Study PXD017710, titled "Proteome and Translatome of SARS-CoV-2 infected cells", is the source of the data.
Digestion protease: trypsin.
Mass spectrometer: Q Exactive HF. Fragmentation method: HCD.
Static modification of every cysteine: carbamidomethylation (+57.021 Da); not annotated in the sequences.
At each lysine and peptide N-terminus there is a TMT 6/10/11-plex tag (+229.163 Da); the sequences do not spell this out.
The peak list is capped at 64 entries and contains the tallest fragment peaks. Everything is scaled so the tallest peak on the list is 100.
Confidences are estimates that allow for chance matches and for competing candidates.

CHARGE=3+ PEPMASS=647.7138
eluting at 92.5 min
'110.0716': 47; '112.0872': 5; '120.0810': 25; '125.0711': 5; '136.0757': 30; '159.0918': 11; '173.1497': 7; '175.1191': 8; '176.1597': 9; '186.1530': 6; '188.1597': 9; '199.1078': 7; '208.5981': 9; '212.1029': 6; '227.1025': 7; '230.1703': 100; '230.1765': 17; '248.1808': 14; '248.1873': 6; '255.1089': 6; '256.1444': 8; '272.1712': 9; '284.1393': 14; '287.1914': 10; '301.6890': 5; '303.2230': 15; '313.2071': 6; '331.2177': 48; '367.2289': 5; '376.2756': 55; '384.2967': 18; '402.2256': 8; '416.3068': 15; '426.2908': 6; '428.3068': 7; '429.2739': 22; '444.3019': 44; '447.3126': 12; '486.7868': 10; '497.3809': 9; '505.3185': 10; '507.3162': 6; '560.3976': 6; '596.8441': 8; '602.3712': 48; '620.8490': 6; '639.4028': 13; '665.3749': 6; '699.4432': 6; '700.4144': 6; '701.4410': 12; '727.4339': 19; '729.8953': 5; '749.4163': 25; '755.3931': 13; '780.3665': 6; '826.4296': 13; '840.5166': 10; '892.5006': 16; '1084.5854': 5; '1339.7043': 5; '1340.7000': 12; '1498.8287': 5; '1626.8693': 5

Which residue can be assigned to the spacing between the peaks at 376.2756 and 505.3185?
The distance between the peaks is 129.0429, which fits the residue mass of glutamine (Q) with deamidation, 129.0426.

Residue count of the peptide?
It has 12 residues.

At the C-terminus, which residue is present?
Lysine, symbol K.

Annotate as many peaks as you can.
376.2756 y1 +K
505.3185 y2 +Q(+0.98)
602.3712 y3 +P
301.6890 y3^2+
701.4410 y4 +V
429.2739 y5^2+ +R
486.7868 y6^2+ +D
749.4163 y10^2+
331.2177 b1 +T
444.3019 b2 +I
727.4339 b4 +PW
840.5166 b5 +L
1084.5854 b7 +ED
620.8490 b8^2+ +R
426.2908 b2-H2O
303.2230 a1
416.3068 a2
699.4432 a4
112.0872 immonium R-NH3
159.0918 immonium W
230.1703 whole tag

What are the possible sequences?
TIPWLEDRVPQ(+0.98)K (prob. 0.99)

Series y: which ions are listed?
y1, y2, y3, y4, y5, y6 and y10.

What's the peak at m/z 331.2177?
m/z 331.2177 is due to b1, that is, the first residue (T), charge 1+.

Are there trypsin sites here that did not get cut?
Yes; the enzyme missed 1, after R8.